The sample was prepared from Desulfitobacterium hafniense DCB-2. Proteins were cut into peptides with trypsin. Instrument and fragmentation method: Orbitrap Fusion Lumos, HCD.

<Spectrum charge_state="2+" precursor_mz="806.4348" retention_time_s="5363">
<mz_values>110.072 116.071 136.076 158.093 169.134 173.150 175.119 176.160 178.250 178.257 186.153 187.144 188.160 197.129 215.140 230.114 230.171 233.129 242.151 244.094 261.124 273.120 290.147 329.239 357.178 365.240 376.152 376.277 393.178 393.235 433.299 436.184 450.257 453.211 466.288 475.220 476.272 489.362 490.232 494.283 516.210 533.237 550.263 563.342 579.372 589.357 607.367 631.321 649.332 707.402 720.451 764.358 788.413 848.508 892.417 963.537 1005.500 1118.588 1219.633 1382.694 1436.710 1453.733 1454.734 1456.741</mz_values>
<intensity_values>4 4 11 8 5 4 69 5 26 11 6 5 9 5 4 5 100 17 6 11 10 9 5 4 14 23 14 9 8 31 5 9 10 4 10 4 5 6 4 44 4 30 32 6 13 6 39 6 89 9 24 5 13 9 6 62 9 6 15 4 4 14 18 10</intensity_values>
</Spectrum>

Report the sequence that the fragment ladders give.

The 2+ precursor at m/z 806.4348 corresponds to a neutral mass of 1610.855 Da.

Series: y; read from: C-terminus; start: water plus a proton (19.018):
y1 175.119: +156.101 = R
y2 290.147: +115.028 = D
y3 453.211: +163.064 = Y
y4 550.263: +97.052 = P
y5 649.332: +99.069 = V
y6 764.358: +115.026 = D
y7 892.417: +128.059 = Q
y8 1005.500: +113.083 = L/I
y9 1118.588: +113.088 = L/I
y10 1219.633: +101.045 = T
Remaining mass between the last y ion and MH+: 392.23 = Y with the terminal +229.16

From the N-terminus, the b series, with one proton (1.007) as its origin:
b1 393.235: +392.228 = Y with the terminal +229.16
b2 494.283: +101.048 = T
b3 607.367: +113.084 = L/I
b4 720.451: +113.084 = L/I
b5 848.508: +128.057 = Q
b6 963.537: +115.029 = D

The peptide (tmt)-YTIIQDVPYDR is the match, with a theoretical mass of 1610.851 Da. These steps cannot tell L from I.

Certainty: almost certain
Peak labels: {"immonium Y": 136.076, "y1-NH3": 158.093, "int(VP-CO)": 169.134, "y1": 175.119, "int(TI-CO)": 187.144, "int(VP)": 197.129, "int(TI)": 215.140, "cleaved tag": 230.171, "int(PY-CO)": 233.129, "int(IQ)": 242.151, "int(QD)": 244.094, "int(PY)": 261.124, "y2-NH3": 273.120, "y2": 290.147, "int(IQD)": 357.178, "a1": 365.240, "int(PYD)": 376.152, "b1": 393.235, "y3-NH3": 436.184, "y3": 453.211, "a2": 466.288, "int(DVPY)": 475.220, "b2-H2O": 476.272, "b2": 494.283, "y4-NH3": 533.237, "y4": 550.263, "a3": 579.372, "b3-H2O": 589.357, "b3": 607.367, "y5-H2O": 631.321, "y5": 649.332, "b4": 720.451, "y6": 764.358, "b5": 848.508, "y7": 892.417, "b6": 963.537, "y8": 1005.500, "y9": 1118.588, "y10": 1219.633}